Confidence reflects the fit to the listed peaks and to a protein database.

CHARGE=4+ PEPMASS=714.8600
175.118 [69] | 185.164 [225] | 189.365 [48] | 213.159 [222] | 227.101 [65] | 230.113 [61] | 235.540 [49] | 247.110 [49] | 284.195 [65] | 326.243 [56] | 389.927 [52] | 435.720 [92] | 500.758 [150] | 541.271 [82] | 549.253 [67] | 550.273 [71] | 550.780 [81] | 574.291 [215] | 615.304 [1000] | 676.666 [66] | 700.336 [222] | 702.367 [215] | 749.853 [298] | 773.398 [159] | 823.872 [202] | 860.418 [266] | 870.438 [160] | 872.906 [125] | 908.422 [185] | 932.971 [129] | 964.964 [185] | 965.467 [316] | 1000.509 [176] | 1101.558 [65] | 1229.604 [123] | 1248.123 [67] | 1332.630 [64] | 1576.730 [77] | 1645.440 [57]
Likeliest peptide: RAQASGEVAQTLTQADQQLSAQGDQVR 0.90
Modifications: none | Formula: C115H194N40O45 | Calculated monoisotopic mass: 2855.4122 Da | Error: -0.4 ppm | Explained intensity: 45% | Bonds covered: 9 of 26 | Residues the ladder does not order: R1-E7, V8-A9, Q10-T11, L12-D16, Q18-L19, A21-Q22, G23-V26
Peak annotations:
175.118,y1
230.113,internal QT
435.720,b9++
541.271,b11-H2O++
550.273,b11++
574.291,y5
615.304,y11++
700.336,b7
773.398,y7
860.418,y8
870.438,b9
1101.558,y10
1229.604,y11
1332.630,b26-H2O++

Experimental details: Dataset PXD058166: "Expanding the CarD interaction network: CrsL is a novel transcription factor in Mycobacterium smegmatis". Sample species: Mycolicibacterium smegmatis. Sample details: material: cells; genotype: wild type (untagged); time: stationary phase (24 h); medium: Middlebrook 7H9 with 0.2% glycerol and 0.05% Tween 80; extract: anti-FLAG immunoprecipitation eluate. The proteins were cleaved with trypsin. Spectra from Orbitrap Fusion Lumos, fragmentation method HCD.